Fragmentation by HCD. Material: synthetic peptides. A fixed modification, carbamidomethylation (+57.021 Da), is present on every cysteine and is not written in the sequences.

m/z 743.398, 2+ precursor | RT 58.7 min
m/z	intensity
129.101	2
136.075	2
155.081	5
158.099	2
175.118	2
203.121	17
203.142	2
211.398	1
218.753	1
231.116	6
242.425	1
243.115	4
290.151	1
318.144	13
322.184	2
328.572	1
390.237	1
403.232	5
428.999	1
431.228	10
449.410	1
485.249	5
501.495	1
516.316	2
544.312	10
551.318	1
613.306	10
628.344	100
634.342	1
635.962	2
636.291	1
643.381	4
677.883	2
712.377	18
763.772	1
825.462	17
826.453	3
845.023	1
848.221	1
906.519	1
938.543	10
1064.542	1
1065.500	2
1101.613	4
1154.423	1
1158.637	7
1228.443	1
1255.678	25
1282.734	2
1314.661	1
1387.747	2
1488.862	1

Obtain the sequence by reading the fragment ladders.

Precursor at m/z 743.398 and 2+, hence neutral mass 1484.781 Da.

Take water plus a proton (19.018) as the start and read the y series from the C-terminus:
y1 175.118: +156.100 = R
y2 322.184: +147.066 = F
y3 485.249: +163.065 = Y
y4 613.306: +128.057 = Q
y5 712.377: +99.071 = V
y6 825.462: +113.085 = L/I
y7 938.543: +113.081 = L/I
y8 1101.613: +163.070 = Y
y9 1158.637: +57.024 = G
y10 1255.678: +97.041 = P
Whole peptide (MH+) minus the last y ion: 230.11 = a gap that could be M + V

So far the sequence reads <gap 230.11>PGYLLVQYFR, with masses in place of the unread parts. I and L are not distinguished.

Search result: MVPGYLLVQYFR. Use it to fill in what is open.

The gap of 230.11 is MV, calculated 230.109.
Total: 1484.785 Da calculated, 1484.781 Da from the precursor.

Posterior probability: 0.99
Peak annotations: 175.118 = y1, 322.184 = y2, 485.249 = y3, 613.306 = y4, 712.377 = y5, 825.462 = y6, 938.543 = y7, 1101.613 = y8, 1158.637 = y9, 1255.678 = y10, 628.344 = y10++, 677.883 = y11++, 231.116 = b2, 203.121 = a2, 155.081 = int. PG, 318.144 = int. PGY, 390.237 = int. YLL, 431.228 = int. PGYL, 544.312 = int. PGYLL, 643.381 = int. PGYLLV, 136.075 = immonium Y